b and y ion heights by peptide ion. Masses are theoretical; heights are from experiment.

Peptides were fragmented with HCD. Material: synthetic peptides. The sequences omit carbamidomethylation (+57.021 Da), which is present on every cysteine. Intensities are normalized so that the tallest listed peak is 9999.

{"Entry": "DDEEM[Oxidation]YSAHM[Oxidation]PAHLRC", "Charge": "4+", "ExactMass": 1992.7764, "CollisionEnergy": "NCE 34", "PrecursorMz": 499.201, "mz_values": [179.048, 231.061, 293.150, 328.668, 335.150, 346.497, 360.104, 370.176, 377.195, 399.187, 448.234, 450.713, 453.541, 489.146, 502.553, 519.242, 545.567, 554.761, 585.293, 598.277, 656.330, 679.808, 753.382, 817.847, 900.418], "intensity_values": [9999, 7231, 1846, 461, 1230, 769, 923, 615, 2922, 1846, 3230, 2614, 2461, 308, 1538, 4614, 461, 2614, 4614, 5078, 923, 3537, 6767, 615, 769], "ann": ["y1", "b2", "y4^2", "y5^2", "y2", "y8^3", "b3", "y9^3", "y6^2", "y10^3", "y3", "y7^2", "y11^3", "b4", "y12^3", "y8^2", "y13^3", "y9^2", "y4", "y10^2", "y5", "y11^2", "y6", "y13^2", "y7"]}

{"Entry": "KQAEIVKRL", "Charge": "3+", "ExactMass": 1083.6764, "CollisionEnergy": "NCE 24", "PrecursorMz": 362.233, "mz_values": [208.653, 257.161, 258.187, 288.203, 314.729, 328.198, 379.250, 414.769, 416.298, 457.241, 478.798, 515.366, 570.325, 628.450, 757.493, 828.530], "intensity_values": [506, 253, 2658, 1139, 4050, 253, 506, 5571, 9999, 3164, 9872, 7592, 3164, 1518, 1518, 506], "ann": ["y3^2", "b2", "y4^2", "y2", "y5^2", "b3", "y6^2", "y7^2", "y3", "b4", "y8^2", "y4", "b5", "y5", "y6", "y7"]}

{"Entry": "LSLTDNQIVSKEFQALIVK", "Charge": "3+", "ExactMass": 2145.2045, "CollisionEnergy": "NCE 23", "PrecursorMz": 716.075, "mz_values": [147.113, 201.123, 246.181, 314.207, 359.265, 409.760, 415.255, 472.349, 474.282, 530.282, 543.386, 664.856, 671.445, 738.391, 802.420, 808.972, 818.513, 837.938, 866.486, 894.481, 917.009, 947.556, 951.023, 973.552, 1000.557, 1017.068], "intensity_values": [1000, 4599, 1300, 500, 900, 200, 700, 500, 200, 500, 1000, 900, 1700, 400, 300, 1200, 2400, 400, 3701, 500, 8900, 1500, 300, 9999, 400, 6801], "ann": ["y1", "b2", "y2", "b3", "y3", "y7^2", "b4", "y4", "y8^2", "b5", "y5", "b12^2", "y6", "b13^2", "b14^2", "y14^2", "y7", "b15^2", "y15^2", "b16^2", "y16^2", "y8", "b17^2", "y17^2", "b18^2", "y18^2"]}

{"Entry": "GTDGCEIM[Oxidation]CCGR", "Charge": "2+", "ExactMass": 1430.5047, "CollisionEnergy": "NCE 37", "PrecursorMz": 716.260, "mz_values": [159.076, 175.119, 232.140, 274.103, 331.125, 392.171, 491.155, 552.202, 699.237, 812.321, 941.364, 1101.394, 1158.416, 1273.443], "intensity_values": [2387, 2090, 3432, 1940, 1493, 3581, 448, 9999, 9106, 5224, 4179, 1045, 1194, 597], "ann": ["b2", "y1", "y2", "b3", "b4", "y3", "b5", "y4", "y5", "y6", "y7", "y8", "y9", "y10"]}

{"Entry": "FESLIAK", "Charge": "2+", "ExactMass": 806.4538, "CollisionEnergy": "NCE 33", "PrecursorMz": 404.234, "mz_values": [147.113, 218.150, 277.118, 331.234, 364.150, 531.350, 660.393], "intensity_values": [5097, 6298, 3300, 2300, 1300, 9999, 7699], "ann": ["y1", "y2", "b2", "y3", "b3", "y5", "y6"]}

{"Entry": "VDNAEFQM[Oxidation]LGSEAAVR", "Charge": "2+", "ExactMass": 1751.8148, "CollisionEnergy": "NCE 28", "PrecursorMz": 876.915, "mz_values": [175.119, 215.103, 274.187, 329.146, 345.224, 400.183, 416.262, 529.225, 545.304, 632.336, 676.294, 689.358, 802.442, 949.477, 1077.536, 1224.604, 1353.647], "intensity_values": [3200, 1500, 1500, 4499, 2600, 2500, 2300, 1800, 1100, 1700, 800, 9999, 5600, 5898, 5600, 5698, 3100], "ann": ["y1", "b2", "y2", "b3", "y3", "b4", "y4", "b5", "y5", "y6", "b6", "y7", "y8", "y9", "y10", "y11", "y12"]}

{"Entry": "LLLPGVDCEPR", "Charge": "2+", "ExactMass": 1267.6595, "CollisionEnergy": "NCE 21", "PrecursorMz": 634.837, "mz_values": [227.175, 272.172, 340.259, 465.211, 521.753, 561.245, 593.402, 676.272, 832.362, 929.415, 1042.499], "intensity_values": [3300, 300, 1600, 9999, 3999, 100, 100, 300, 200, 5097, 500], "ann": ["b2", "y2", "b3", "y8^2", "y9^2", "y4", "b6", "y5", "y7", "y8", "y9"]}

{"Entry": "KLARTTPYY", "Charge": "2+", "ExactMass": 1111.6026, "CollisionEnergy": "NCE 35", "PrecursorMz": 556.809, "mz_values": [182.081, 242.186, 336.214, 345.145, 384.740, 442.197, 466.272, 469.325, 543.245, 671.420, 871.431, 931.536, 984.515], "intensity_values": [9999, 536, 1250, 2142, 4463, 2678, 3036, 357, 179, 2678, 3570, 1964, 3391], "ann": ["y1", "b2", "b6^2", "y2", "b7^2", "y3", "b8^2", "b4", "y4", "b6", "y7", "b8", "y8"]}

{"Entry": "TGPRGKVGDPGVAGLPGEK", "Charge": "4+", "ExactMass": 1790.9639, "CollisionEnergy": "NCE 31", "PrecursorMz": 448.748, "mz_values": [147.113, 159.076, 215.618, 256.129, 272.160, 276.155, 333.177, 336.190, 341.517, 377.222, 430.230, 434.735, 462.761, 469.252, 511.773, 543.314, 561.307, 596.825, 600.335, 625.336, 671.372, 681.878, 696.415, 753.437, 770.441, 868.464], "intensity_values": [900, 300, 3000, 200, 300, 400, 1700, 200, 200, 100, 9999, 1200, 100, 100, 6801, 400, 4099, 300, 2400, 2800, 1999, 100, 200, 200, 100, 1200], "ann": ["y1", "b2", "y4^2", "b3", "y5^2", "y2", "y3", "y7^2", "b11^3", "b8^2", "y4", "b9^2", "y10^2", "b5", "b11^2", "y5", "b12^2", "b13^2", "y6", "b14^2", "y7", "b15^2", "b7", "b8", "y8", "b9"]}

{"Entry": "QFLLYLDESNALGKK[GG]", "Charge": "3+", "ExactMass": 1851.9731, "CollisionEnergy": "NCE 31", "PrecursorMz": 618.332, "mz_values": [261.156, 276.134, 280.182, 315.700, 372.722, 389.218, 389.251, 416.238, 446.272, 502.302, 559.356, 594.815, 630.393, 665.366, 676.346, 732.888, 744.436, 778.450, 789.430, 831.468, 893.477, 960.511, 1022.519, 1075.538, 1109.551, 1188.622, 1351.685], "intensity_values": [3601, 1899, 300, 200, 300, 1600, 1600, 300, 9999, 1600, 8398, 800, 5000, 2300, 1400, 600, 2800, 900, 300, 3200, 1000, 1000, 800, 2099, 400, 700, 300], "ann": ["y1", "b2", "y4^2", "y5^2", "y6^2", "b3", "y2", "y7^2", "y3", "b4", "y4", "y10^2", "y5", "b5", "y11^2", "y12^2", "y6", "b6", "y13^2", "y7", "b7", "y8", "b8", "y9", "b9", "y10", "y11"]}

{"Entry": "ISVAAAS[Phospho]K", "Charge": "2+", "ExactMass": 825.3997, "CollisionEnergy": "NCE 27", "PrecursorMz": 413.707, "mz_values": [147.113, 201.123, 300.192, 313.649, 314.111, 371.229, 385.148, 442.266, 456.185, 527.223, 626.291, 713.323], "intensity_values": [600, 9999, 600, 300, 700, 400, 500, 100, 2199, 5698, 6401, 9599], "ann": ["y1", "b2", "b3", "y6^2", "y2", "b4", "y3", "b5", "y4", "y5", "y6", "y7"]}